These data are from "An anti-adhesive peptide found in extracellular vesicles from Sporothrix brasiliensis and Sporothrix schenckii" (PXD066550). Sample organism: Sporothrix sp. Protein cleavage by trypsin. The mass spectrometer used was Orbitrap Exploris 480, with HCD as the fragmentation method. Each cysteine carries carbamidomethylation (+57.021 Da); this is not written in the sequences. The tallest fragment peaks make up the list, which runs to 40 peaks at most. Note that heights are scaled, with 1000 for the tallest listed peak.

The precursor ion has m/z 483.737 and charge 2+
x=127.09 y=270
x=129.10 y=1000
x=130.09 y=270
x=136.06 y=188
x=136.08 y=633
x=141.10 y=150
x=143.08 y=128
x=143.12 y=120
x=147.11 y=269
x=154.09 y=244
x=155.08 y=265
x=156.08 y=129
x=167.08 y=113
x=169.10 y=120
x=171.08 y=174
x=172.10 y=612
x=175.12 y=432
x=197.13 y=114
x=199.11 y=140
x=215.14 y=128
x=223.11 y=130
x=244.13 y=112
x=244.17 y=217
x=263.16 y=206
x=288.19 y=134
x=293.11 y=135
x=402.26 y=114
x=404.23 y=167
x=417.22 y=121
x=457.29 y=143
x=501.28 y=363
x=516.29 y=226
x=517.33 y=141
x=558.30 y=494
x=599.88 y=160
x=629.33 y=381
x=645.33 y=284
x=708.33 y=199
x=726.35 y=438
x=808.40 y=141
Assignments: 175.12 = y1 +R, 417.22 = y3 +NQ, 516.29 = y4 +V, 645.33 = y5 +E, 808.40 = y6 +Y, 136.08 = imm(Y)
Peptide matches:
1) ASYEVNQR - 0.99
Formula: C40H63N13O15 | Share of listed intensity explained: 19% | Backbone bonds with an ion: 5 of 7 | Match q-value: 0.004 | Measured neutral mass: 965.459 Da | Stretches of unproven order: A1-S2, N6-Q7